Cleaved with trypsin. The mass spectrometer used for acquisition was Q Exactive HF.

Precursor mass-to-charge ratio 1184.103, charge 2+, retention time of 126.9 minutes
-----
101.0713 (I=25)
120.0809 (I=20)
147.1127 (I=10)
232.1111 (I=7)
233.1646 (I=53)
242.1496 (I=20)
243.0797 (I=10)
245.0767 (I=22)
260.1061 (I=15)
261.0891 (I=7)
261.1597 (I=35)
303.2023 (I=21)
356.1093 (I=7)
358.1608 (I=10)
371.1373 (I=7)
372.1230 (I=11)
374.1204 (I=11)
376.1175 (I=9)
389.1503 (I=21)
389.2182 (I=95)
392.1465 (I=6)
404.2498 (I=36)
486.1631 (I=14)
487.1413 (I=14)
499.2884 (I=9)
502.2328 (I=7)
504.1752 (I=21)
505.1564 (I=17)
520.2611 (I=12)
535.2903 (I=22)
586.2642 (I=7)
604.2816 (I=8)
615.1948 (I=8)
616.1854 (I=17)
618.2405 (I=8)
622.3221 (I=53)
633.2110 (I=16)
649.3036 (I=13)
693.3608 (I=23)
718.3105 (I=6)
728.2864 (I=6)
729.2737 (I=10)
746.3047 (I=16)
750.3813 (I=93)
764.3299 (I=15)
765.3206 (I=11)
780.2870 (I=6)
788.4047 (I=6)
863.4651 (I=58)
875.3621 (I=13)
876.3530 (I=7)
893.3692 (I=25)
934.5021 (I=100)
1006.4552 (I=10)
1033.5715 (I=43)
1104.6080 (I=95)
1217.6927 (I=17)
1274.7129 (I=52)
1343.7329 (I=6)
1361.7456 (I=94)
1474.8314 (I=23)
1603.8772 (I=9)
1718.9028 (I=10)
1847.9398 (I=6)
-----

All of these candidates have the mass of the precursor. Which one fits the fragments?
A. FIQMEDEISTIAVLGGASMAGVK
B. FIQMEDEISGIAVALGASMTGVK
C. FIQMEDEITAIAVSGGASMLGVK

Answer: B
Matched b and y ions: 15 for A, 25 for B and 14 for C.

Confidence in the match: 99%
Fragment assignments: 147.1127 y1; 303.2023 y3; 404.2498 y4; 535.2903 y5; 622.3221 y6; 693.3608 y7; 750.3813 y8; 863.4651 y9; 934.5021 y10; 1033.5715 y11; 1104.6080 y12; 1217.6927 y13; 1274.7129 y14; 1361.7456 y15; 1474.8314 y16; 1603.8772 y17; 1718.9028 y18; 1847.9398 y19; 261.1597 b2; 389.2182 b3; 520.2611 b4; 649.3036 b5; 764.3299 b6; 893.3692 b7; 1006.4552 b8; 1343.7329 y15-H2O; 875.3621 b7-H2O; 233.1646 a2; 232.1111 QM-CO internal; 242.1496 IQ internal; 243.0797 ME-H2O internal; 245.0767 ED internal; 260.1061 QM internal; 261.0891 ME internal; 356.1093 EDE-H2O internal; 358.1608 DEI internal; 371.1373 QME-H2O internal; 374.1204 EDE internal; 376.1175 MED internal; 389.1503 QME internal; 502.2328 IQME internal; 504.1752 QMED internal; 505.1564 MEDE internal; 101.0713 imm(Q); 120.0809 imm(F)